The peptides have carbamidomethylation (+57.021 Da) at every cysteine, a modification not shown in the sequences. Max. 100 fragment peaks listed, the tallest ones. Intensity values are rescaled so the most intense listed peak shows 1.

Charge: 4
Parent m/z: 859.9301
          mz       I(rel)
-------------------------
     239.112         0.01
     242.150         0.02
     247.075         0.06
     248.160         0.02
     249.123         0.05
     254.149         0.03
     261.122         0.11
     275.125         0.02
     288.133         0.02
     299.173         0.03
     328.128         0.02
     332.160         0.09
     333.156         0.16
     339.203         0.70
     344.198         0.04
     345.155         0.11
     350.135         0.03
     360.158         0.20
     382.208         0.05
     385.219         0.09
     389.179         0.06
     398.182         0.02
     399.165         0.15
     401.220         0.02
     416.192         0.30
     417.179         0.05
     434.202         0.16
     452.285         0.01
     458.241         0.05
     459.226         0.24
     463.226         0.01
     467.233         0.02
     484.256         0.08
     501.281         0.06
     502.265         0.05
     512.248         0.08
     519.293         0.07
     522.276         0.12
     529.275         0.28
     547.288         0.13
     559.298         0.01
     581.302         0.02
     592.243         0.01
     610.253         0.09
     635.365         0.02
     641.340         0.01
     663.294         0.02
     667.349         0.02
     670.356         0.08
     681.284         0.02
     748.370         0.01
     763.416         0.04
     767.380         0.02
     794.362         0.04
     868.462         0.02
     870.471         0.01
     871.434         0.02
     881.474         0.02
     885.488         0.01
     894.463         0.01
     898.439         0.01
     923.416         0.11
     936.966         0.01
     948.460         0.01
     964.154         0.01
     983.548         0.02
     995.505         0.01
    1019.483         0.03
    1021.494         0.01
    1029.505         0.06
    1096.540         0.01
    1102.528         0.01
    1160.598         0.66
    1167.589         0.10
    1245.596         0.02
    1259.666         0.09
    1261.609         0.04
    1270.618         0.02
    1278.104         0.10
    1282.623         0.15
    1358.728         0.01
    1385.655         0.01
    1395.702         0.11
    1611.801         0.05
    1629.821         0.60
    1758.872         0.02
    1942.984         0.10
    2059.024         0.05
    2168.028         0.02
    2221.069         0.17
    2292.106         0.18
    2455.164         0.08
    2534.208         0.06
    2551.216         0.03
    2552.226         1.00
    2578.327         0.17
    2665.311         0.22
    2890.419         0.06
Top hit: ANFTLPQLPYAYDALEPHIDATTMQIHHTK (0.99)
Modifications: none; Molecular formula: C156H234N40O46S; Calculated mass: 3435.6922 Da; Matched intensity: 67%; Bonds covered: 23 of 29; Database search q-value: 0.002; Protein: Superoxide dismutase (sodA, A0A060HP82); Species: Nitrososphaera viennensis; Neutral mass: 3435.691 Da; Cleavage: one end was not made by the enzyme
Peak annotations: [(248.160, "y2"), (385.219, "y3"), (522.276, "y4"), (635.365, "y5"), (763.416, "y6"), (382.208, "y6++"), (894.463, "y7"), (995.505, "y8"), (1096.540, "y9"), (1167.589, "y10"), (1282.623, "y11"), (1395.702, "y12"), (1629.821, "y14"), (1758.872, "y15"), (1942.984, "y17"), (1029.505, "y18++"), (2221.069, "y19"), (2292.106, "y20"), (2455.164, "y21"), (2552.226, "y22"), (2665.311, "y23"), (2890.419, "y25"), (964.154, "y25+++"), (333.156, "b3"), (434.202, "b4"), (547.288, "b5"), (885.488, "b8"), (1021.494, "b18++"), (1611.801, "y14-H2O"), (871.434, "y15-NH3++"), (1102.528, "y19-NH3++"), (2534.208, "y22-H2O"), (416.192, "b4-H2O"), (417.179, "b4-NH3"), (529.275, "b5-H2O"), (868.462, "b8-NH3"), (519.293, "a5"), (239.112, "internal HT"), (242.150, "internal QL"), (249.123, "internal FT"), (261.122, "internal PY"), (275.125, "internal HH"), (332.160, "internal PYA"), (339.203, "internal LPQ"), (350.135, "internal AYD"), (452.285, "internal LPQL"), (502.265, "internal QLPY"), (610.253, "internal PYAYD"), (670.356, "internal PQLPYA"), (681.284, "internal PYAYDA")]

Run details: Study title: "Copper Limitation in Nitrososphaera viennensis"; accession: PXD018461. Organism(s): Nitrososphaera viennensis EN76. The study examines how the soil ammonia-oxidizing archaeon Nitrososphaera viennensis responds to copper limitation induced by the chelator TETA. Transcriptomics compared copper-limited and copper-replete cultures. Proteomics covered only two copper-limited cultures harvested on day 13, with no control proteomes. The sample: strain: EN76; material: cells; treatment: copper limitation (TETA chelator); time: 13 days; extract: TRIzol protein extract. Protein cleavage by trypsin. The mass spectrometer used for acquisition was Q Exactive Plus. Processing: isotope clusters collapsed and converted to charge 1; other peaks left as measured.